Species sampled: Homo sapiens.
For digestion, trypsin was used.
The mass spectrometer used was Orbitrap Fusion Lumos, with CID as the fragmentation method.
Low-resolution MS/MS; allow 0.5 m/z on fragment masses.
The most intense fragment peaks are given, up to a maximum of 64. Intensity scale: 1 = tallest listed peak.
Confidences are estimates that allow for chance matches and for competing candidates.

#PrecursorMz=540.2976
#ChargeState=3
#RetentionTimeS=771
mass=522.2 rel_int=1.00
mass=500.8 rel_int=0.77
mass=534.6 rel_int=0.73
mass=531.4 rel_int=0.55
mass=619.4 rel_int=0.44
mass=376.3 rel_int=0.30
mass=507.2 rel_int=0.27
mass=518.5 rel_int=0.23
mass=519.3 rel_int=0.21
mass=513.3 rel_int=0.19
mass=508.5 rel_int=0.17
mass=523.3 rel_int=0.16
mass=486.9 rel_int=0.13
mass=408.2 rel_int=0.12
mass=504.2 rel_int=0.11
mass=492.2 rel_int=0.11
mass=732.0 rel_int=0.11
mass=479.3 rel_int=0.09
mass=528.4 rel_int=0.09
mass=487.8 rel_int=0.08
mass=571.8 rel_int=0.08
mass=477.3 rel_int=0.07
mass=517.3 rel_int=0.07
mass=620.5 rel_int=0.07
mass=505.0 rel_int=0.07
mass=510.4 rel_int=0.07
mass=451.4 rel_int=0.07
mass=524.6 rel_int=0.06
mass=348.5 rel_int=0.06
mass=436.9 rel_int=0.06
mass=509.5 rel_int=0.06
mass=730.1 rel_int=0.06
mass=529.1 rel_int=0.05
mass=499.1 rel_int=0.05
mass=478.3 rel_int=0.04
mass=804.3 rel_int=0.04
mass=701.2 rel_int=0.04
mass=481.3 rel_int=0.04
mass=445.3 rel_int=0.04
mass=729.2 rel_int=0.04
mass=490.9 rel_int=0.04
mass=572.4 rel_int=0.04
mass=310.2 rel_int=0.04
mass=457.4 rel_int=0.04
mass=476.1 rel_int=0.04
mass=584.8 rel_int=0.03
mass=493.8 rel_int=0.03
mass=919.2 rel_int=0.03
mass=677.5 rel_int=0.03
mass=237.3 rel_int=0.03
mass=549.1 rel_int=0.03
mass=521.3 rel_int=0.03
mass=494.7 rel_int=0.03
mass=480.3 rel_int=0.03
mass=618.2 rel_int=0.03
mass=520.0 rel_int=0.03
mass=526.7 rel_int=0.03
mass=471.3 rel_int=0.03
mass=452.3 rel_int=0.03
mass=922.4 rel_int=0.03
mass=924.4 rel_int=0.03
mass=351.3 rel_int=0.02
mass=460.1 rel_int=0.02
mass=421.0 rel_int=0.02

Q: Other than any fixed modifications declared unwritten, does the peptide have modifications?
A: Yes, modified as follows: a TMTpro tag on the N-terminus and a TMTpro tag on K10.

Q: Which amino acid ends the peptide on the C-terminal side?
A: K = lysine.

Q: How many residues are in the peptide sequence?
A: 10 residues in total.

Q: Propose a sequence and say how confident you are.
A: {"[TMTpro]-GDSHNGQPAK[TMTpro]": 0.99}

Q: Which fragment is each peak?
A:
b5^2: 408.2
b6^2: 436.9
b2: 477.3
b7^2: 500.8
y2-18: 504.2
y2: 522.2
y2 isotope: 523.3
y7^2: 528.4
precursor-18^3: 534.6
y8^2: 571.8
b9^2: 584.8
y3: 619.4
y3 isotope: 620.5
b4: 701.2

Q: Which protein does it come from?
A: Signal-induced proliferation-associated 1-like protein 3 (SIPA1L3, O60292), residues 259 to 268.

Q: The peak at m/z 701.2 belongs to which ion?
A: The ion observed at m/z 701.2 is b4. It represents the first 4 residues (GDSH), charge 1+.